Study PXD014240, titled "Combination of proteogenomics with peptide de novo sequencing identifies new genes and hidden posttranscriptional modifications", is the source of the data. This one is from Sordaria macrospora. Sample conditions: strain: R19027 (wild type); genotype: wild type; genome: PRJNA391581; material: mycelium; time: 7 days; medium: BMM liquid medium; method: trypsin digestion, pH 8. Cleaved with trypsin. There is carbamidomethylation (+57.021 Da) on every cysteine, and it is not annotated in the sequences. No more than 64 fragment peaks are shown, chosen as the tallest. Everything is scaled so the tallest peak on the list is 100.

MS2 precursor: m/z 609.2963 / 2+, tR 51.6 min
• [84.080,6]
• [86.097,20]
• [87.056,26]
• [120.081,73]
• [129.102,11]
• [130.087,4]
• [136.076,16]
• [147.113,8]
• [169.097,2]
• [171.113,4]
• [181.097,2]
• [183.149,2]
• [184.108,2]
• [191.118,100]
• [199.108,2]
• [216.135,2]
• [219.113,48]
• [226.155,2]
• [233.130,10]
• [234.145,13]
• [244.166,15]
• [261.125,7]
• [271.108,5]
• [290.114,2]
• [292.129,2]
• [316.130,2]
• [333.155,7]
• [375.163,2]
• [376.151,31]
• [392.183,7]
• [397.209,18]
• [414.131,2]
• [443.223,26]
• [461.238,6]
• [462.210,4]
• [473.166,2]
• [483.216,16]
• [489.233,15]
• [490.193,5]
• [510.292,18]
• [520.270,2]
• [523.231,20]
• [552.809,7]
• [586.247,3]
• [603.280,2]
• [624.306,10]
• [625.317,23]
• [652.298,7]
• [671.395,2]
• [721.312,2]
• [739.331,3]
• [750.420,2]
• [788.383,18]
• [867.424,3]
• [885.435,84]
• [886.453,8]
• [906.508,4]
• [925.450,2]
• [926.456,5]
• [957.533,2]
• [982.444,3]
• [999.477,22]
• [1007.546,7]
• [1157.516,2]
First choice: AFNPYDLYSK 99%
Modified residues: none; Molecular formula: C58H80N12O17; Backbone bonds with an ion: 8 of 9; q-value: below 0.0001; From protein: Inositol oxygenase (SMACR_07955, A0A8S8ZPM4); Protein positions: 312-321; Protein's organism: Sordaria macrospora
Assignments:
  147.11 y1
  234.15 y2
  397.21 y3
  510.29 y4
  625.32 y5
  788.38 y6
  885.44 y7
  443.22 y7(2+)
  999.48 y8
  219.11 b2
  333.16 b3
  129.10 y1-H2O
  130.09 y1-NH3
  216.14 y2-H2O
  867.42 y7-H2O
  982.44 y8-NH3
  316.13 b3-NH3
  191.12 a2
  233.13 int(PY-CO)
  261.13 int(PY)
  376.15 int(PYD)
  392.18 int(YDL)
  489.23 int(PYDL)
  490.19 int(NPYD)
  652.30 int(PYDLY)
  739.33 int(PYDLYS)
  84.08 immonium K-NH3
  86.10 immonium L/I
  87.06 immonium N
  120.08 immonium F
  136.08 immonium Y